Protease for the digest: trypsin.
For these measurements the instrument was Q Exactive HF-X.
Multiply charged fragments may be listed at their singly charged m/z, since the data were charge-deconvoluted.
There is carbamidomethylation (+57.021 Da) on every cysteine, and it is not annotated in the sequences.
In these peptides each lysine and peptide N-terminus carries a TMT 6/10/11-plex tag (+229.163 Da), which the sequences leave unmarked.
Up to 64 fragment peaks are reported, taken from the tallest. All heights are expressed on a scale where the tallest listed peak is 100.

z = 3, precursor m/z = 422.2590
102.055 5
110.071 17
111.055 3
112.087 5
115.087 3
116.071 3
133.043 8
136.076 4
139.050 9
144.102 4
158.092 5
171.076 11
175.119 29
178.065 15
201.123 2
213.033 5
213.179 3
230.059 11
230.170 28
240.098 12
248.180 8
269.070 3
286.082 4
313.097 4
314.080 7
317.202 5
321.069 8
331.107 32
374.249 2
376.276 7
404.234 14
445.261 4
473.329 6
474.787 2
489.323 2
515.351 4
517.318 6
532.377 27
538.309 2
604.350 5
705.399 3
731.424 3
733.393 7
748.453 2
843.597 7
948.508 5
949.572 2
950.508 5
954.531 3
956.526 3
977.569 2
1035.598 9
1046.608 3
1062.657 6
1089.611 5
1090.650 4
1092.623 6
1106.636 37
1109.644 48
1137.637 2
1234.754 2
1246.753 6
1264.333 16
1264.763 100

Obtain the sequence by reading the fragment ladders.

Precursor neutral mass is 1263.755 Da (m/z 422.2590, charge state 3+).

Beginning at water plus a proton (19.018), read the y ions from the C-terminus:
y1 175.119: +156.101 = R
y2 532.377: +357.258 = K(+229.16)
y4 748.453: +216.076 = maybe D + T, or E + S; order not shown
Beyond the last y ion, up to the whole peptide (MH+): 516.31 = maybe M + R, or T + W, after taking off the terminal +229.16; order not shown

We read the b series from the N-terminus, starting from a proton (1.007):
b1 317.202: +316.195 = S with the terminal +229.16
b2 404.234: +87.032 = S
b3 517.318: +113.084 = L/I
b4 604.350: +87.032 = S
b5 733.393: +129.043 = E
b6 1090.650: +357.257 = K(+229.16)
Interval from the last b ion to the full peptide (MH+ less H2O): 156.10 = R

SSLSEKR is the matched peptide, and its calculated mass is 1263.755 Da. The masses do not tell L from I, so that choice is not read from the ladders.

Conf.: confident
Fragment annotation: 102.055 = imm(E), 112.087 = imm(R-NH3), 158.092 = y(1)-NH3, 175.119 = y(1), 230.170 = intact tag, 317.202 = b(1), 404.234 = b(2), 474.787 = y(6)^2+, 489.323 = a(3), 515.351 = y(2)-NH3, 517.318 = b(3), 532.377 = y(2), 604.350 = b(4), 705.399 = a(5), 731.424 = y(4)-NH3, 733.393 = b(5), 748.453 = y(4), 1062.657 = a(6), 1090.650 = b(6), 1264.763 = p